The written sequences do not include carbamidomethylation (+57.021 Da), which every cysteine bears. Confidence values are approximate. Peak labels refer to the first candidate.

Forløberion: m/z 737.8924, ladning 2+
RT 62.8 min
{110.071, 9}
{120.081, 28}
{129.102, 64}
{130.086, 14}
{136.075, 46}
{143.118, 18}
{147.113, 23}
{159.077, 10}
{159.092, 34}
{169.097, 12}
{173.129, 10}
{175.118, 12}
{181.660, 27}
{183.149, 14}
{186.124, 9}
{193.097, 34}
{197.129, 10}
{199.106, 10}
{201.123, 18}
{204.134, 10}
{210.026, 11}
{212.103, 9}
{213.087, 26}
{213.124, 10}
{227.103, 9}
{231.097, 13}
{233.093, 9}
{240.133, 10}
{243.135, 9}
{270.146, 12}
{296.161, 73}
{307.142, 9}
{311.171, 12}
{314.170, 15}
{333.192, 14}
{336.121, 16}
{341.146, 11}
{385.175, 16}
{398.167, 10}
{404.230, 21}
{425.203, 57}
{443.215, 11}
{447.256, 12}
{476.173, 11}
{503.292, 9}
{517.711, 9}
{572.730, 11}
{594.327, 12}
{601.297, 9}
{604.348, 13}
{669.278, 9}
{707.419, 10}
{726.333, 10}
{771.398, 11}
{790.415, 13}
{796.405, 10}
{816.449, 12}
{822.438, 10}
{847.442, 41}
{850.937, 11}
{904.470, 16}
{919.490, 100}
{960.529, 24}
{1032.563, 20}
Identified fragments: 120.081 (immonium F); 129.102 (y1-H2O); 130.086 (y1-NH3); 147.113 (y1); 201.123 (y2-NH3); 213.124 (b2); 296.161 (b3-H2O); 314.170 (b3); 425.203 (b4-H2O); 443.215 (b4); 447.256 (y4); 594.327 (y5); 601.297 (int PDLFQ); 707.419 (y6); 822.438 (y7); 919.490 (y8); 1032.563 (y9)
Peptide call: (fo)-LATELPDLFQTAK
Probability correct: 90%
Not ruled out: n/a
Mods: formylation on the N-terminus
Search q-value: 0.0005
Source protein: Tight junction protein 2 (Tjp2, Q9Z0U1)
Protein's organism: Mus musculus
Observed mass: 1473.770 Da

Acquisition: The sample was prepared from Mus musculus. Sample details: material: keratinocytes; genotype: Cre-inducible TurboID-MAP3K1 transgenic. The peptides come from proteins digested with trypsin. Measured on Orbitrap Eclipse (HCD).